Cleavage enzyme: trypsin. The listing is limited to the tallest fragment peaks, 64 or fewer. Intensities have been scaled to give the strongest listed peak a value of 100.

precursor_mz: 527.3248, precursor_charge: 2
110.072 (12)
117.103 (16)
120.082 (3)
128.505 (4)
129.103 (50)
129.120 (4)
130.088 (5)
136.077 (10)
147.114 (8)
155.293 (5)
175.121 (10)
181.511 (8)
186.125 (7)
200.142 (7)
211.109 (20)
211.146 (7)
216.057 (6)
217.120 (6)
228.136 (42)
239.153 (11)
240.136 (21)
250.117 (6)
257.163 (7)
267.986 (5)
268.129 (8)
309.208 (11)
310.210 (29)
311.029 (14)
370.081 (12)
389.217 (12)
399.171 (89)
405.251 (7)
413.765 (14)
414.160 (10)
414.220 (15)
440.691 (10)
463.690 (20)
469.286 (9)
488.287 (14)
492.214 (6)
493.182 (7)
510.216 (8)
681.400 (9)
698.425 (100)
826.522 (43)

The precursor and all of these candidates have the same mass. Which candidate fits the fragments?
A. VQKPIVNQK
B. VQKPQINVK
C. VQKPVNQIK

Answer A: VQKPIVNQK.

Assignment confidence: 0.98
Fragment annotation: y1-H2O (129.103) | y1-NH3 (130.088) | y1 (147.114) | a2 (200.142) | b2-NH3 (211.109) | int(PI) (211.146) | b2 (228.136) | y2-H2O (257.163) | y3 (389.217) | y7-NH3++ (405.251) | y7++ (413.765) | y8-NH3++ (469.286) | y4 (488.287) | y6-NH3 (681.400) | y6 (698.425) | y7 (826.522)